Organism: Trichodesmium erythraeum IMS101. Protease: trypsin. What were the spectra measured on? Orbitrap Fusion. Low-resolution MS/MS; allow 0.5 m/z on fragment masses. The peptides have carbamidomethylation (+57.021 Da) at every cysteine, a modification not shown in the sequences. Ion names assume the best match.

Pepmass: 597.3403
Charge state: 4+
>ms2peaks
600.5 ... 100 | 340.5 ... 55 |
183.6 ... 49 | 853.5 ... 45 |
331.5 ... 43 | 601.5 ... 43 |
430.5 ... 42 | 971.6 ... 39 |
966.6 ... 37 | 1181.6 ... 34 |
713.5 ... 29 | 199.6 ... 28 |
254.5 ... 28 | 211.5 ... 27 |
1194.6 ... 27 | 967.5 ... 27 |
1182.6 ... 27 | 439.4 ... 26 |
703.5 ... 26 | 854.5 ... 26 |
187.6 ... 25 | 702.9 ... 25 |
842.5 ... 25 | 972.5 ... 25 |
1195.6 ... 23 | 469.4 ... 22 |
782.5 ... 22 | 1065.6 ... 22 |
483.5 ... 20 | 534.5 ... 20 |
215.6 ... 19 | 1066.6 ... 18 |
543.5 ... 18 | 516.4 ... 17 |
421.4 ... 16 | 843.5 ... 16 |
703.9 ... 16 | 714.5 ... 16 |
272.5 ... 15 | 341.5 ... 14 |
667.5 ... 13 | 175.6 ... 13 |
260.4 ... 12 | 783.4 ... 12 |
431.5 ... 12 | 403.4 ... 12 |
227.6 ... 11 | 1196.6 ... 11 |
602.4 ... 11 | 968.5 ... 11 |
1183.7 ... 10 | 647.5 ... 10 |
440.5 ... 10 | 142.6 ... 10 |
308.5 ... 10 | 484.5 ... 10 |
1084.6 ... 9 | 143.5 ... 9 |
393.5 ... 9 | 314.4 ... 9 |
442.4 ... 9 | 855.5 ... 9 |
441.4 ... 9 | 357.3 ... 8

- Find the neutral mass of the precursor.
  In daltons, 2385.332, from (m/z − 1.00728) × 4.

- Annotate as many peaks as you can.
  m/z 331.5: y3
m/z 430.5: y4
m/z 543.5: y5
m/z 272.5: y5^2
m/z 600.5: y6
m/z 713.5: y7
m/z 357.3: y7^2
m/z 842.5: y8
m/z 971.6: y9
m/z 1084.6: y10
m/z 1181.6: y11
m/z 534.5: b5
m/z 647.5: b6
m/z 516.4: b5-18
m/z 431.5: y4 M+1
m/z 601.5: y6 M+1
m/z 714.5: y7 M+1
m/z 843.5: y8 M+1
m/z 972.5: y9 M+1
m/z 1182.6: y11 M+1

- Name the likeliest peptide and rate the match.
  LISYGIVSGDVTPIEEIGLVGVR (confidence 90%)

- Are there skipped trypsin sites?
  No missed cleavages.